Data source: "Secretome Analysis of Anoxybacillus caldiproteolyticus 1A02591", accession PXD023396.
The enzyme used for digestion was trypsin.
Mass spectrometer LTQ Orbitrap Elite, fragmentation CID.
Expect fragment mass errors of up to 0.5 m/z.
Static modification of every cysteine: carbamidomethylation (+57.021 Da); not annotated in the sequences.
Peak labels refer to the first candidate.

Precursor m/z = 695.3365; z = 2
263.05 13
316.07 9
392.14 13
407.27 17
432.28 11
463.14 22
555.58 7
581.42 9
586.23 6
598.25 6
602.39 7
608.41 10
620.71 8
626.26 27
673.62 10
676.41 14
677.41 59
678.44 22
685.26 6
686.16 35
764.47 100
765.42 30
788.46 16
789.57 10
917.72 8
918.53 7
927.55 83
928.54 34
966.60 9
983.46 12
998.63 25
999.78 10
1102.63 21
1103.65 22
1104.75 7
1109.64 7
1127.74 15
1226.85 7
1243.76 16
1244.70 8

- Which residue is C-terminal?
  K (lysine).

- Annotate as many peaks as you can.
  [(764.47, "y7"), (927.55, "y8"), (677.41, "y6"), (686.16, "precursor-H2O^2"), (928.54, "y8+i"), (765.42, "y7+i"), (626.26, "b5"), (998.63, "y9"), (463.14, "b4"), (678.44, "y6+i"), (407.27, "y3"), (1127.74, "y10"), (263.05, "b2"), (392.14, "b3"), (983.46, "b9"), (999.78, "y9+i"), (1109.64, "y10-H2O"), (602.39, "y5-H2O"), (598.25, "a5"), (685.26, "a6")]

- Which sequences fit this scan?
  FDEAYSGNVFIK
Match confidence: secure, 99%

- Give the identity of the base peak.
  The peak at m/z 764.47 is the ion y7, which here means the last 7 residues (SGNVFIK), charge 1+.

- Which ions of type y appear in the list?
  y3, y6, y7, y8, y9 and y10.

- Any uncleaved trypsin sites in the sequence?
  Missed cleavages: none.